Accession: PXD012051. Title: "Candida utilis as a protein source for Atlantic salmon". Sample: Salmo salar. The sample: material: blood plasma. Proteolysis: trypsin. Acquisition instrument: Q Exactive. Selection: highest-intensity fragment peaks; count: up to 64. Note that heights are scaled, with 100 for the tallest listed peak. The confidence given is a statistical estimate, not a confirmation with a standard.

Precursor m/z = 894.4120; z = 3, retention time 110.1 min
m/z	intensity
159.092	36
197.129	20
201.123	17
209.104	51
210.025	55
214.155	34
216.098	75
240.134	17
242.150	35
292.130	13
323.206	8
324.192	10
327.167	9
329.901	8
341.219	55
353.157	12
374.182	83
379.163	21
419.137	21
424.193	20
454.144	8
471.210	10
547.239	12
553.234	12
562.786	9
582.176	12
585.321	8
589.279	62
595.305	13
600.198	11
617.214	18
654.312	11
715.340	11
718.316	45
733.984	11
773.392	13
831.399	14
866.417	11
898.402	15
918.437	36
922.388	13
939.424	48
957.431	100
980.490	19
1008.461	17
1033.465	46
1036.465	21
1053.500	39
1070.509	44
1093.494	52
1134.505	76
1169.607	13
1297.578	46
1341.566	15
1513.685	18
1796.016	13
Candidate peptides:
#1 QLVSNENGDLVSQYTDSLESQHAF, 99%
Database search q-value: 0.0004
Taxon: Salmo salar
Order not fixed by the main ion series: Q1-L2, S4-D9, V11-Q13, S20-Q21, H22-F24
Labelled peaks: 374.182 is y3 | 589.279 is y5 | 718.316 is y6 | 831.399 is y7 | 918.437 is y8 | 1033.465 is y9 | 1134.505 is y10 | 1297.578 is y11 | 242.150 is b2 | 341.219 is b3 | 957.431 is b9 | 1070.509 is b10 | 323.206 is b3-H2O | 324.192 is b3-NH3 | 654.312 is b6-NH3 | 939.424 is b9-H2O | 1053.500 is b10-NH3 | 214.155 is a2 | 201.123 is internal SL | 209.104 is internal HA | 216.098 is internal SQ | 292.130 is internal QY | 353.157 is internal SQH | 379.163 is internal SQY | 424.193 is internal SQHA